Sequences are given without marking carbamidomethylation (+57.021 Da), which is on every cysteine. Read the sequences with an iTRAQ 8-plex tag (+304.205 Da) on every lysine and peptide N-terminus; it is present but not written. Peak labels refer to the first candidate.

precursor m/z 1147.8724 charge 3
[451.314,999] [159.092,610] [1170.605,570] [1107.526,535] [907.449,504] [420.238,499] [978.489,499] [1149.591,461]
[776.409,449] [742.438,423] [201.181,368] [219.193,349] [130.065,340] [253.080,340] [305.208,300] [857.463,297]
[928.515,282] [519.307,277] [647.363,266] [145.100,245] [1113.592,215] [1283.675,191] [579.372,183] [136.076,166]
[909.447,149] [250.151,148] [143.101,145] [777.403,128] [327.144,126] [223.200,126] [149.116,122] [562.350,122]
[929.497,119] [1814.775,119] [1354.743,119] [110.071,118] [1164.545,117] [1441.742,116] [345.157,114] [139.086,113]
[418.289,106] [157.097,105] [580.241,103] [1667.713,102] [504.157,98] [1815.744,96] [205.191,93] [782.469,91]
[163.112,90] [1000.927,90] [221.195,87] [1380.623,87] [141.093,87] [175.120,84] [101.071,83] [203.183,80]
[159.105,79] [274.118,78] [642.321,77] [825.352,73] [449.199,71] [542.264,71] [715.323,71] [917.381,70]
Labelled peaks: 451.314 [y1] | 159.092 [Imm-W] | 1170.605 [y8] | 1107.526 [b7] | 907.449 [b5] | 420.238 [b1] | 978.489 [b6] | 776.409 [b4] | 742.438 [y3] | 857.463 [y4] | 928.515 [y5] | 519.307 [b2] | 647.363 [b3] | 1113.592 [y7] | 1283.675 [y9] | 579.372 [y2] | 136.076 [Imm-Y] | 327.144 [WSA-H2O internal] | 562.350 [y2-NH3] | 1814.775 [b14] | 1354.743 [y10] | 1164.545 [b8] | 1441.742 [y11] | 345.157 [WSA internal] | 1667.713 [b13] | 1380.623 [b10] | 101.071 [Imm-Q] | 274.118 [WS internal]
Potential peptides: {"DVQEMAEGSEDDGFWSALGGQADYQK": "99%"}
Elemental formula: C134[13C]14H221N37[15N]2O53S; Theoretical neutral mass: 3440.5928 Da; Precursor mass error: +0.7 ppm; Intensity explained: 61%; Cleavages seen: 21 of 25; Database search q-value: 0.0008; From protein: Gelsolin (C7M84_011321, A0A3R7MUZ7)

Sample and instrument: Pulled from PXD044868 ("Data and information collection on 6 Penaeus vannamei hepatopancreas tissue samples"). Sampled organism(s): Penaeus vannamei. Experimental condition: material: hepatopancreas; treatment: white spot syndrome virus infection; time: 12 h post infection. Enzyme used for proteolysis: trypsin. Instrument | Q Exactive HF.